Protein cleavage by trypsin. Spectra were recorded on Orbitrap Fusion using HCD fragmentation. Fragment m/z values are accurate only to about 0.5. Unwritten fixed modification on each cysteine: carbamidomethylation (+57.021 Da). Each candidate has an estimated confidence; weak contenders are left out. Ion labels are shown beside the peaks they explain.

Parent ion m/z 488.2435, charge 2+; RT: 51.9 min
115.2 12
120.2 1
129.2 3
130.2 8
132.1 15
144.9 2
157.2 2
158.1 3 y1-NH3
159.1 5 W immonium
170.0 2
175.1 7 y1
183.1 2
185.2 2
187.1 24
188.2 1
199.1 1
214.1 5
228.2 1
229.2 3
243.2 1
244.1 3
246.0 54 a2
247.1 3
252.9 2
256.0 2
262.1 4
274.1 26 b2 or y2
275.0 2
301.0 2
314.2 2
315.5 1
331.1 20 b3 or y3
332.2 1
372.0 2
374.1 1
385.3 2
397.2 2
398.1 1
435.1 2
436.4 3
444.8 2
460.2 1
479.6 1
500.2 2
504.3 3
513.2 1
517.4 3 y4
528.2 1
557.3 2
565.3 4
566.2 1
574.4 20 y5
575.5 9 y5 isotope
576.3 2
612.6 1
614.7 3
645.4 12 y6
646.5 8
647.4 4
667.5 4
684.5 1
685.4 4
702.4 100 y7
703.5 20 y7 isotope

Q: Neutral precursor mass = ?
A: A neutral mass of 974.472 Da follows from (m/z − 1.00728) × 2.

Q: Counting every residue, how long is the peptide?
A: 9 residues.

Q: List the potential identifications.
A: {"SWGAGWGVR": "99%"}

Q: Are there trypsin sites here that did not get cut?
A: There are none.

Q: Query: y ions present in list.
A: y1, y4, y5, y6 and y7.

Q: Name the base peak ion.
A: What appears at m/z 702.4 is y7, namely the last 7 residues (GAGWGVR), charge 1+.